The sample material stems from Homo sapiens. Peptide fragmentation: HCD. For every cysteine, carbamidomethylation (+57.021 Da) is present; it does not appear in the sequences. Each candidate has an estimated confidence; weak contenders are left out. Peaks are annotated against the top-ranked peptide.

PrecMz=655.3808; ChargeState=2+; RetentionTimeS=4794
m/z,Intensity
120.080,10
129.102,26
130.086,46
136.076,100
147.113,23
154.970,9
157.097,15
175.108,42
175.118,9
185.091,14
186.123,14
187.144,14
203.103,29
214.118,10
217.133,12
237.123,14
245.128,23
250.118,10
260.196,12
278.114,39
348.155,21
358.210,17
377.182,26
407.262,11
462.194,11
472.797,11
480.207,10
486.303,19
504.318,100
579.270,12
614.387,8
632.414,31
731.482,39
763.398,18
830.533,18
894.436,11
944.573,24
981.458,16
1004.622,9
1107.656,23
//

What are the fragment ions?
m/z 136.076: imm(Y)
m/z 504.318: y4+
m/z 130.086: y1-NH3+
m/z 175.108: a2+
m/z 731.482: y6+
m/z 278.114: internal YN
m/z 632.414: y5+
m/z 203.103: b2+
m/z 377.182: internal YNV
m/z 129.102: y1-H2O+
m/z 1107.656: y9+
m/z 147.113: y1+
m/z 245.128: internal PF
m/z 348.155: b3-H2O+
m/z 358.210: internal PFL
m/z 185.091: b2-H2O+
m/z 186.123: internal NV-CO
m/z 579.270: b5+
m/z 217.133: internal PF-CO
m/z 260.196: y2+
m/z 472.797: y8++
m/z 407.262: y3+
m/z 462.194: b4-H2O+
m/z 120.080: imm(F)
m/z 480.207: b4+
m/z 214.118: internal NV
m/z 250.118: internal YN-CO

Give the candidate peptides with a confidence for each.
TTYNVVKPFLK
Estimated confidence: firm, 99%

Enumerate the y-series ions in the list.
y1, y2, y3, y4, y5, y6, y8 and y9.

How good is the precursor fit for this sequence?
Using the theoretical m/z of 655.3794, one obtains an error of +2.2 ppm.